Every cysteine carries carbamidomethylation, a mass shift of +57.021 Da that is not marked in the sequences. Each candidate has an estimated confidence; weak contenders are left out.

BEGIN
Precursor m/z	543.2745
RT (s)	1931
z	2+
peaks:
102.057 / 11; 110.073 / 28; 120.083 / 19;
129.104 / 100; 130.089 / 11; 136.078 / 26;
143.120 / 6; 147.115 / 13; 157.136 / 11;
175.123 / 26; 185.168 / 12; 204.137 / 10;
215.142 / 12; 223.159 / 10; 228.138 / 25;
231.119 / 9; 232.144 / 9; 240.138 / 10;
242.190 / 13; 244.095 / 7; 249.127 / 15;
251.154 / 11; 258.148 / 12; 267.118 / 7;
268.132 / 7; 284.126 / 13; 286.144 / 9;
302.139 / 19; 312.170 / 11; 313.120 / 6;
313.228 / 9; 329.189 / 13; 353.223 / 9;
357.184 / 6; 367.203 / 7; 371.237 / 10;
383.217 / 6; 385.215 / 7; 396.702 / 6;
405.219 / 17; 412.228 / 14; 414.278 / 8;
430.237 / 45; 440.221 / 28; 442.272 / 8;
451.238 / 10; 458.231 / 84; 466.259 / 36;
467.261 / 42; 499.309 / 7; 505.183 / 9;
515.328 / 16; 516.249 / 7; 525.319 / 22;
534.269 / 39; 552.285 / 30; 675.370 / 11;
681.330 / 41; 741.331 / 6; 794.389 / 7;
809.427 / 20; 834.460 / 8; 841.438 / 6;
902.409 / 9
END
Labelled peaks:
175.123 y1
451.238 y3
552.285 y4
681.330 y5
809.427 y6
405.219 b3
268.132 y4-NH3++
396.702 y6-NH3++
516.249 b4-H2O
102.057 a1
249.127 a2
534.269 precursor-H2O++
120.083 F immonium
Sequence: EFKETFER
ID confidence: 0.95
Alternatives: none found
Modified residues: none
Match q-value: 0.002
Source protein: Diaminopimelate decarboxylase (lysA, A0AAW8R6Z7)
Location: 50-57
Protein's organism: Carnobacterium divergens
Neutral mass: 1084.534 Da
Residues the ladder does not order: E1-F2, F6-E7

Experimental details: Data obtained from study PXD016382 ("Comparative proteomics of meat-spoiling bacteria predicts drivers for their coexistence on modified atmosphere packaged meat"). Experimental condition: material: bacterial cells; medium: meat simulation medium; time: exponential growth phase. Enzyme used for proteolysis: trypsin. Instrument: Q Exactive HF-X (fragmentation by HCD).